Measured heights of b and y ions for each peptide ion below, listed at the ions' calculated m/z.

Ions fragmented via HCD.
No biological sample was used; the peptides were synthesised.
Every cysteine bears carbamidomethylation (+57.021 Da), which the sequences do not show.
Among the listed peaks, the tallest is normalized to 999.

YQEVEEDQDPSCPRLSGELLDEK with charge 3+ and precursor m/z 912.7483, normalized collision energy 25
276.155|126 <y2>;
292.129|607 <b2>;
391.182|60 <y3>;
421.172|376 <b3>;
520.240|212 <b4>;
628.846|137 <y11^2>;
649.283|82 <b5>;
800.904|604 <y14^2>;
858.417|176 <y15^2>;
922.446|160 <y16^2>;
979.960|296 <y17^2>;
1044.481|289 <y18^2>;
1109.002|734 <y19^2>;
1136.438|121 <b9>;
1158.537|554 <y20^2>;
1223.058|999 <y21^2>;
1600.800|66 <y14>

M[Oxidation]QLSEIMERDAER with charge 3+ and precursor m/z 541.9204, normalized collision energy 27
175.119|104 <y1>;
276.101|199 <b2>;
304.162|13 <y2>;
375.199|44 <y3>;
388.188|15 <y6^2>;
389.185|134 <b3>;
453.709|62 <y7^2>;
510.251|189 <y8^2>;
574.772|122 <y9^2>;
618.288|950 <y10^2>;
674.830|999 <y11^2>;
738.859|196 <y12^2>

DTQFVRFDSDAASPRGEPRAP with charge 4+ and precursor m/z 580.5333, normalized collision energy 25
116.071|46 <y1>;
217.082|129 <b2>;
345.140|68 <b3>;
370.200|7 <y11^3>;
374.193|21 <b6^2>;
437.553|7 <y13^3>;
440.262|40 <y4>;
483.759|29 <y9^2>;
492.209|49 <b4>;
505.241|10 <b8^2>;
519.278|81 <y10^2>;
554.797|123 <y11^2>;
565.269|12 <b15^3>;
576.952|227 <y16^3>;
591.277|17 <b5>;
609.975|322 <y17^3>;
612.310|76 <y12^2>;
655.826|140 <y13^2>;
658.998|999 <y18^3>;
701.684|854 <y19^3>;
713.339|25 <y14^2>;
735.354|29 <b20^3>;
735.366|29 <y20^3>;
747.378|18 <b6>;
786.874|33 <y15^2>;
1009.474|9 <b8>

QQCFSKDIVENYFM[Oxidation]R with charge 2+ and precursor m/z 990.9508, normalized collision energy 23
175.119|166 <y1>;
257.124|381 <b2>;
322.154|117 <y2>;
417.155|173 <b3>;
469.223|112 <y3>;
564.224|97 <b4>;
632.286|252 <y4>;
746.329|537 <y5>;
779.350|162 <b6>;
862.892|793 <y13^2>;
875.372|570 <y6>;
894.377|309 <b7>;
926.921|150 <y14^2>;
974.440|999 <y7>;
1007.461|421 <b8>;
1087.524|368 <y8>;
1106.530|320 <b9>;
1202.551|742 <y9>;
1235.573|167 <b10>;
1330.646|146 <y10>;
1417.678|176 <y11>

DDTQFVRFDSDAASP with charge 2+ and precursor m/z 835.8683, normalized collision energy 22
116.071|613 <y1>;
203.103|848 <y2>;
231.061|22 <b2>;
274.140|49 <y3>;
332.109|29 <b3>;
460.167|63 <b4>;
606.270|18 <b10^2>;
607.236|81 <b5>;
663.784|191 <b11^2>;
670.318|10 <y12^2>;
699.302|527 <b12^2>;
706.304|99 <b6>;
734.821|642 <b13^2>;
778.337|999 <b14^2>;
809.331|19 <y8>;
862.405|80 <b7>;
965.432|77 <y9>;
1009.474|54 <b8>;
1064.501|37 <y10>;
1124.501|78 <b9>;
1211.533|78 <b10>;
1211.569|78 <y11>;
1326.560|87 <b11>;
1397.597|124 <b12>;
1468.634|470 <b13>;
1555.666|337 <b14>

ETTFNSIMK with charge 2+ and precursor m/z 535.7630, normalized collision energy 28
147.113|523 <y1>;
231.098|127 <b2>;
278.153|443 <y2>;
370.194|89 <y6^2>;
391.237|98 <y3>;
420.718|137 <y7^2>;
478.269|368 <y4>;
592.312|999 <y5>;
739.381|789 <y6>;
840.428|847 <y7>;
941.476|97 <y8>

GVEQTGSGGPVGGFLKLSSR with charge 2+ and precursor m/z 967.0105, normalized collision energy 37
157.097|234 <b2>;
175.119|434 <y1>;
349.183|449 <y3>;
462.267|490 <y4>;
590.362|325 <y5>;
964.557|999 <y9>;
1160.679|599 <y11>;
1217.700|329 <y12>;
1274.722|836 <y13>;
1361.754|323 <y14>;
1418.775|986 <y15>;
1519.823|450 <y16>

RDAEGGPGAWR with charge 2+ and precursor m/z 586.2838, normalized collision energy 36
175.119|999 <y1>;
272.135|332 <b2>;
342.159|45 <b7^2>;
343.172|62 <b3>;
361.198|92 <y2>;
370.670|85 <b8^2>;
406.188|16 <b9^2>;
432.235|46 <y3>;
472.215|254 <b4>;
489.257|17 <y4>;
499.228|57 <b10^2>;
529.237|129 <b5>;
643.331|128 <y6>;
700.353|674 <y7>;
740.332|437 <b8>;
811.369|868 <b9>;
829.395|179 <y8>;
900.432|631 <y9>;
997.449|256 <b10>;
1015.459|500 <y10>

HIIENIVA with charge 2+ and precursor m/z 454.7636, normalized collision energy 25
189.123|167 <y2>;
247.142|4 <b4^2>;
251.150|21 <b2>;
304.164|37 <b5^2>;
360.706|44 <b6^2>;
364.234|32 <b3>;
410.240|17 <b7^2>;
493.277|34 <b4>;
607.320|661 <b5>;
720.404|999 <b6>;
819.472|22 <b7>

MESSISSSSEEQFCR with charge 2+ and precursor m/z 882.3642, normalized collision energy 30
175.119|76 <y1>;
261.090|273 <b2>;
335.150|75 <y2>;
348.122|96 <b3>;
435.154|87 <b4>;
482.218|97 <y3>;
548.238|25 <b5>;
610.277|104 <y4>;
739.319|119 <y5>;
809.335|22 <b8>;
868.362|76 <y6>;
955.394|239 <y7>;
1042.426|318 <y8>;
1129.458|454 <y9>;
1216.490|999 <y10>;
1329.574|136 <y11>;
1416.606|85 <y12>;
1503.638|127 <y13>